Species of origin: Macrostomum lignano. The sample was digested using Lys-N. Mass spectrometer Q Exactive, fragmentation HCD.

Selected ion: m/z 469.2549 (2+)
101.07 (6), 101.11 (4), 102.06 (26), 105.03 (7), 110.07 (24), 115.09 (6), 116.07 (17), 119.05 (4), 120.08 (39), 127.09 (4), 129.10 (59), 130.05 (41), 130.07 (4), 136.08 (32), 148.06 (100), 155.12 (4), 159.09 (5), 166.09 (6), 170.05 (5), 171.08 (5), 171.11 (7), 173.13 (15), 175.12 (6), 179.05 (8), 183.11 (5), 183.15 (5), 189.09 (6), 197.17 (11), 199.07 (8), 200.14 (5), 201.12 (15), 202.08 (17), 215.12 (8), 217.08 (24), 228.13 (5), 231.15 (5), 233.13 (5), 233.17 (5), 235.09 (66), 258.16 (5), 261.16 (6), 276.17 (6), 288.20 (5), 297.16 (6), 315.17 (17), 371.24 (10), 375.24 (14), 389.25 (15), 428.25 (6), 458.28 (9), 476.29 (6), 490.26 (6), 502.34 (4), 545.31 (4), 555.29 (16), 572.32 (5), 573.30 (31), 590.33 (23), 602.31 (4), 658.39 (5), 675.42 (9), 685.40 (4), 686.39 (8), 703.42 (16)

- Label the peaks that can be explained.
    148.06 y1 +E
  235.09 y2 +S
  276.17 b2 +KF
  389.25 b3 +L
  476.29 b4 +S
  590.33 b5 +N
  703.42 b6 +L
  130.05 y1-H2O
  217.08 y2-H2O
  258.16 b2-H2O
  371.24 b3-H2O
  458.28 b4-H2O
  572.32 b5-H2O
  573.30 b5-NH3
  685.40 b6-H2O
  686.39 b6-NH3
  101.11 a1
  675.42 a6
  173.13 internal-LS-CO
  183.11 internal-LS-H2O
  200.14 internal-NL-CO
  201.12 internal-LS
  202.08 internal-SN
  228.13 internal-NL
  233.17 internal-FL-CO
  261.16 internal-FL
  297.16 internal-LSN-H2O
  315.17 internal-LSN
  428.25 internal-LSNL
  102.06 E immonium
  120.08 F immonium

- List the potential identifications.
  KFLSNLSE
Confidence in the match: confident, 99%
Competing matches: none found

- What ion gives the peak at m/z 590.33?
  It is b5 at m/z 590.33: the first 5 residues (KFLSN), charge 1+.

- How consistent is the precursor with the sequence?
  Expected m/z 469.2531; deviation +3.8 ppm.

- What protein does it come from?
  Peptidase_M3 domain-containing protein (A0A1I8IUL6), residues 320 to 327 (shared; other genes: 8).